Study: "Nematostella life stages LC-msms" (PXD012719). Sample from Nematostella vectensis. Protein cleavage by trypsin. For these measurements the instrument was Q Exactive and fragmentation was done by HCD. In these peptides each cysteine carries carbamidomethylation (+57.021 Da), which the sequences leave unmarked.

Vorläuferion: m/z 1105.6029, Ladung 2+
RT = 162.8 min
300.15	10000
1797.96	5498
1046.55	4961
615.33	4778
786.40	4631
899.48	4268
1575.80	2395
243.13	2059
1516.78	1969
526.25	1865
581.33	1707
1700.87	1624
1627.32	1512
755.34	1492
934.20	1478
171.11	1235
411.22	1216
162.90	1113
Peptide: LGELPALEDLLFIGNPLEEK (90%)
Molecular formula: C102H164N22O32; Mass error: +1.4 ppm; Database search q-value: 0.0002; Protein match: Dynein axonemal light chain 1 (NEMVEDRAFT_v1g199963, A7RP35); Protein positions: 136-155; Precursor neutral mass: 2209.191 Da
Peaks accounted for:
171.11: b2
243.13: int(EL)
300.15: b3
526.25: int(PALED)
581.33: b6
615.33: y5
786.40: y7
899.48: y8
1046.55: y9
1516.78: y13
1797.96: y16